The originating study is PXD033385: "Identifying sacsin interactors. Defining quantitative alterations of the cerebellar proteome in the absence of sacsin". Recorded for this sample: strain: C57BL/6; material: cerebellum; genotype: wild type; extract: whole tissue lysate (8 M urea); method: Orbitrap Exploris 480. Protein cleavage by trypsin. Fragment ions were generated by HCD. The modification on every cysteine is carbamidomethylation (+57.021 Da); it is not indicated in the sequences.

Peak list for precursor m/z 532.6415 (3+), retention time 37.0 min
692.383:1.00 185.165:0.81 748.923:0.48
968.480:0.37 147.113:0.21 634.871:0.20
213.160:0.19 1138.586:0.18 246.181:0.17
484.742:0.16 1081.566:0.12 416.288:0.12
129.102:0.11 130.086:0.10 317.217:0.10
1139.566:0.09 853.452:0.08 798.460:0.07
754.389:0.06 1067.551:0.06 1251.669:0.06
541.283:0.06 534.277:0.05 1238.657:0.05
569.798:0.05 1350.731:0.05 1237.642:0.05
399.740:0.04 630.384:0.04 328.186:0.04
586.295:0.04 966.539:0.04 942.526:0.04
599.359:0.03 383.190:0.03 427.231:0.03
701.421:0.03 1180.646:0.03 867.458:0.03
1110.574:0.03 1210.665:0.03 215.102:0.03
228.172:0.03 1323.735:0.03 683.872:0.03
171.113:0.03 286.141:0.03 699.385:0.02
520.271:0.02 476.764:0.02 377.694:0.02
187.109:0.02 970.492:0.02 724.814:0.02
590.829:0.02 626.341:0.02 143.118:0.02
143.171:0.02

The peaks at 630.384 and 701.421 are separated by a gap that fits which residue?
Gap: 71.037 | Match: alanine (A) | Residue mass: 71.037

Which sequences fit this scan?
#1 VLDAVRGSPAVDVAVK, probability 98%

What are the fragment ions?
129.102 is y1-H2O | 130.086 is y1-NH3 | 143.118 is int(AV-CO) | 147.113 is y1 | 171.113 is int(AV) | 185.165 is a2 | 187.109 is int(VD-CO) | 213.160 is b2 | 215.102 is int(VD) | 228.172 is y2-H2O | 246.181 is y2 | 286.141 is int(DAV) | 317.217 is y3 | 328.186 is b3 | 383.190 is int(PAVD) | 399.740 is y8++ | 416.288 is y4 | 590.829 is b12++ | 599.359 is y12++ | 630.384 is y6 | 634.871 is y13++ | 683.872 is y14-NH3++ | 692.383 is y14++ | 701.421 is y7 | 748.923 is y15++ | 798.460 is precursor++ | 942.526 is y10 | 966.539 is b10 | 1180.646 is b12 | 1350.731 is b14

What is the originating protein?
Transthyretin (Ttr, P07309, Mus musculus), residues 36 to 51.

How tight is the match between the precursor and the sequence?
Calculated m/z: 532.6420; error: -1.0 ppm.

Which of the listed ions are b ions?
b2, b3, b10, b12 and b14.

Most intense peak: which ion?
Assignment for m/z 692.383: y14++, i.e. the last 14 residues (DAVRGSPAVDVAVK), charge 2+.